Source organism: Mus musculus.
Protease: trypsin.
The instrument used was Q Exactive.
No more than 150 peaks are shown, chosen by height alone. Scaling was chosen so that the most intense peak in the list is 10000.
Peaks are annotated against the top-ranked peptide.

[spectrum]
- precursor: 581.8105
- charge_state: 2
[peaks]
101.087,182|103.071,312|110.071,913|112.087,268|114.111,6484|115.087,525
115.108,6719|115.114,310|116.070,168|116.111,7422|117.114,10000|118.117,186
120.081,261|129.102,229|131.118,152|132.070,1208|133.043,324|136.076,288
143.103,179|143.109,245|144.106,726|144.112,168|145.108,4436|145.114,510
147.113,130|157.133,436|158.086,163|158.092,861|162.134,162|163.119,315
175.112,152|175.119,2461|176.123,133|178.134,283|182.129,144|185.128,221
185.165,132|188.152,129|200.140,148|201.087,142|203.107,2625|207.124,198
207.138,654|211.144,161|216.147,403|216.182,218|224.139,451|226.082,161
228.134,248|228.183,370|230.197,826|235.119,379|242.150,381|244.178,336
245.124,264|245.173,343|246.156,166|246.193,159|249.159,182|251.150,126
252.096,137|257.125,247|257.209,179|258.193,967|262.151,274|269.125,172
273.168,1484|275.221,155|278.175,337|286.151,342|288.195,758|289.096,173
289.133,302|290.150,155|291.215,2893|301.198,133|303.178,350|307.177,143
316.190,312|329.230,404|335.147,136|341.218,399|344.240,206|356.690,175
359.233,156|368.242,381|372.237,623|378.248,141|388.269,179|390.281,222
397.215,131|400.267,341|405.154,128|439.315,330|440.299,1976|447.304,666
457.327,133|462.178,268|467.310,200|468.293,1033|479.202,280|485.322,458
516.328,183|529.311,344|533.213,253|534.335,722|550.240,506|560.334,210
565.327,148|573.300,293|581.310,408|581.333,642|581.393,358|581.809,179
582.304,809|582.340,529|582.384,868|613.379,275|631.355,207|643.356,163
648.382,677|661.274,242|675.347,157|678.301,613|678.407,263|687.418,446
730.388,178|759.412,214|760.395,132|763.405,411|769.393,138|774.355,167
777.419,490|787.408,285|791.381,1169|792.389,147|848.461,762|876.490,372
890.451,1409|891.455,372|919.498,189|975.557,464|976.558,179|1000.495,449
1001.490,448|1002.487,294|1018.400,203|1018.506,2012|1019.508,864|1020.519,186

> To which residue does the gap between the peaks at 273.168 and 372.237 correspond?
The match is valine (V): gap 99.069, residue mass 99.068.

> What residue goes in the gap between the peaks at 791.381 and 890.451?
A difference of 99.070 is observed; it matches valine (V), residue mass 99.068.

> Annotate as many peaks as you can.
- 175.119: y1
- 262.151: y2
- 479.202: y4
- 550.240: y5
- 678.301: y6
- 791.381: y7
- 890.451: y8
- 273.168: b1
- 372.237: b2
- 485.322: b3
- 613.379: b4
- 158.092: y1-NH3
- 245.124: y2-NH3
- 405.154: y3-NH3
- 462.178: y4-NH3
- 533.213: y5-NH3
- 661.274: y6-NH3
- 774.355: y7-NH3
- 467.310: b3-H2O
- 468.293: b3-NH3
- 245.173: a1
- 344.240: a2
- 457.327: a3
- 573.300: precursor-NH3 2+
- 581.809: precursor 2+
- 257.125: internal-QAG
- 289.096: internal-AGC(+57.02)
- 341.218: internal-VLQ
- 112.087: immonium R-NH3
- 133.043: immonium C(cam)
- 145.108: cleaved tag
- 114.111: tag reporter
- 115.108: tag reporter
- 115.114: tag reporter
- 116.111: tag reporter
- 117.114: tag reporter
- 118.117: tag reporter iso1
- 176.123: y1 iso1
- 792.389: y7 iso1
- 891.455: y8 iso1

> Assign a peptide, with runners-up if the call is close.
(+144.10)-QVLQAGC(+57.02)SR
Confidence in the match: 99%

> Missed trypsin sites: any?
No.

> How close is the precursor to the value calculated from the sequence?
The theoretical m/z is 581.8096, which gives an error of +1.6 ppm.